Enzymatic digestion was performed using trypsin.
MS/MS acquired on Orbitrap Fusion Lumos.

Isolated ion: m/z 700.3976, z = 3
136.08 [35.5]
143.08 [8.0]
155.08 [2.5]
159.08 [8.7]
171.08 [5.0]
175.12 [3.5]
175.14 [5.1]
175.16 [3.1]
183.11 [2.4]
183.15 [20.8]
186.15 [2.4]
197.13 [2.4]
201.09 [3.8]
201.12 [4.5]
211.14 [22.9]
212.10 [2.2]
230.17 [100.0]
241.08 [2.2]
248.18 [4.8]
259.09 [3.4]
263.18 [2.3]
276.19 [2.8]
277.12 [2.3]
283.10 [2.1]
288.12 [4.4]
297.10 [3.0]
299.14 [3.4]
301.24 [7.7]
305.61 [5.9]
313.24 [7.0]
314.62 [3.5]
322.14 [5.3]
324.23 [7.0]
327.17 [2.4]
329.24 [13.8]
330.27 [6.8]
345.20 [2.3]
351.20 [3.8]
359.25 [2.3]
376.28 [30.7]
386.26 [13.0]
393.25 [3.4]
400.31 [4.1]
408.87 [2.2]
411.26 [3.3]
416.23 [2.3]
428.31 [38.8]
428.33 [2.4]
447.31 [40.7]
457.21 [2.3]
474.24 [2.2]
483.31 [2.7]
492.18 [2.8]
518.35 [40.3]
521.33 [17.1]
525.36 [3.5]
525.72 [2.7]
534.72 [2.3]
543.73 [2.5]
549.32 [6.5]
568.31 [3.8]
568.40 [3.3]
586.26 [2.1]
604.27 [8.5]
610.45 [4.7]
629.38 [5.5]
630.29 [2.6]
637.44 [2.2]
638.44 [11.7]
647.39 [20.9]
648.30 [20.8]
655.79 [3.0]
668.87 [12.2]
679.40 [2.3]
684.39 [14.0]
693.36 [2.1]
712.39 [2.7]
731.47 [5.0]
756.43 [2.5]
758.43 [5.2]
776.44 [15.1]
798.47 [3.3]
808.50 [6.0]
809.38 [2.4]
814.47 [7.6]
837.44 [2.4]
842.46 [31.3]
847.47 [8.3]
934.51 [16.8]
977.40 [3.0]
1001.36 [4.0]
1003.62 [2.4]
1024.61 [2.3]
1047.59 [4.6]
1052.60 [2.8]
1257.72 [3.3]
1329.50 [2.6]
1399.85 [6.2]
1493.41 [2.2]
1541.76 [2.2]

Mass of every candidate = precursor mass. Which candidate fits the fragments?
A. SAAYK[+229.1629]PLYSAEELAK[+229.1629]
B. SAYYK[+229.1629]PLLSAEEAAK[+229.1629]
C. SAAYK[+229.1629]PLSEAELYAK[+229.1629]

Option B, SAYYK[+229.1629]PLLSAEEAAK[+229.1629].

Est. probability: 99%
Peak labels:
136.08 → imm(Y)
159.08 → b2+
230.17 → tag ion
288.12 → SAE internal
322.14 → b3+
324.23 → PLL internal
359.25 → y1-NH3+
376.28 → y1+
411.26 → PLLS internal
447.31 → y2+
518.35 → y3+
568.40 → K[+229.1629]PL internal
629.38 → y4-H2O+
647.39 → y4+
684.39 → YYK[+229.1629] internal
731.47 → YK[+229.1629]PL internal
758.43 → y5-H2O+
776.44 → y5+
814.47 → a5+
842.46 → b5+
847.47 → y6+
934.51 → y7+
1024.61 → a7+
1047.59 → y8+
1052.60 → b7+
1257.72 → y10+